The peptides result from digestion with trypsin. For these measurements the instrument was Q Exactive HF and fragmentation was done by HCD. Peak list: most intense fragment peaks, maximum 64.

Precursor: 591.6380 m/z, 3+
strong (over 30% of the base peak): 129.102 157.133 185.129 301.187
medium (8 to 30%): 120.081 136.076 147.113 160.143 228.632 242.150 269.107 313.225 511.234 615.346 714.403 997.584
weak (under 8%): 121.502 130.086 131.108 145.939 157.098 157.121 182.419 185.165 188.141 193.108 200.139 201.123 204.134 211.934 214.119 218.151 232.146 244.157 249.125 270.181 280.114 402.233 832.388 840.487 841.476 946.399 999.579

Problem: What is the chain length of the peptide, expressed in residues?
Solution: It has 17 residues.

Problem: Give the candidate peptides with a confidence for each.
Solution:
- HMLEYGTNIVGGVTPGK - confident, 99%

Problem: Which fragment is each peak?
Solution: 147.113 is y_1 | 204.134 is y_2 | 301.187 is y_3 | 402.233 is y_4 | 615.346 is y_7 | 269.107 is b_2 | 511.234 is b_4 | 946.399 is b_8 | 129.102 is y_1-H2O | 130.086 is y_1-NH3 | 193.108 is y_4-NH3^2 | 242.150 is y_5-H2O^2 | 214.119 is VGG internal | 270.181 is IVG internal | 136.076 is imm. Y

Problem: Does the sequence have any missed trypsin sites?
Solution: Missed cleavages: none.

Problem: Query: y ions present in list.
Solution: y1, y2, y3, y4 and y7.

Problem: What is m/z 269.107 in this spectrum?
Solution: m/z 269.107 is assigned as b_2, that is, the first 2 residues (HM), charge 1+.

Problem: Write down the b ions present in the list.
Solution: b2, b4 and b8.